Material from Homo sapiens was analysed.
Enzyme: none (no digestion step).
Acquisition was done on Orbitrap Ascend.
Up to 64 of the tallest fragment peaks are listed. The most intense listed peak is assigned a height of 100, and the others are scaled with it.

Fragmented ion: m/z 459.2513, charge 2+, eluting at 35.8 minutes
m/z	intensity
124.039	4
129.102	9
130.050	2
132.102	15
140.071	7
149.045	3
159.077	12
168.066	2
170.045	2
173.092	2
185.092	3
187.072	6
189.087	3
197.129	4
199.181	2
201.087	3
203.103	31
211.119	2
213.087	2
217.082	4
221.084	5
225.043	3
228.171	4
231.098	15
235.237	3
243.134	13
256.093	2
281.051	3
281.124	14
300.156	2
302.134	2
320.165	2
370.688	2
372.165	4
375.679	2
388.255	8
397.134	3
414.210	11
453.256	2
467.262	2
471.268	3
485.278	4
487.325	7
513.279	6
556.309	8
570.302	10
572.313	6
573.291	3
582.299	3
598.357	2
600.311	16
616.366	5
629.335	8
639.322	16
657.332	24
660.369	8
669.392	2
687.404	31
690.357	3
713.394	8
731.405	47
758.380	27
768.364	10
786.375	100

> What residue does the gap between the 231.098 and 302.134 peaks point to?
Between the peaks lies a gap of 71.036, matching alanine (A), for which the residue mass is 71.037.

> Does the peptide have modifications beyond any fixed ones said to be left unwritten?
No, none to report.

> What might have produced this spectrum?
TEAEVKGAL (secure)

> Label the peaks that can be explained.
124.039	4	?
129.102	9	?
130.050	2	?
132.102	15	y_1
140.071	7	?
149.045	3	?
159.077	12	?
168.066	2	?
170.045	2	?
173.092	2	?
185.092	3	?
187.072	6	?
189.087	3	?
197.129	4	?
199.181	2	?
201.087	3	?
203.103	31	a_2
211.119	2	?
213.087	2	b_2-H2O
217.082	4	?
221.084	5	?
225.043	3	?
228.171	4	?
231.098	15	b_2
235.237	3	?
243.134	13	?
256.093	2	?
281.051	3	?
281.124	14	?
300.156	2	internal AEV
302.134	2	b_3
320.165	2	?
370.688	2	?
372.165	4	?
375.679	2	?
388.255	8	y_4
397.134	3	?
414.210	11	?
453.256	2	?
467.262	2	?
471.268	3	?
485.278	4	?
487.325	7	y_5
513.279	6	?
556.309	8	?
570.302	10	?
572.313	6	?
573.291	3	?
582.299	3	?
598.357	2	y_6-H2O
600.311	16	?
616.366	5	y_6
629.335	8	?
639.322	16	?
657.332	24	?
660.369	8	?
669.392	2	y_7-H2O
687.404	31	y_7
690.357	3	?
713.394	8	?
731.405	47	?
758.380	27	?
768.364	10	?
786.375	100	?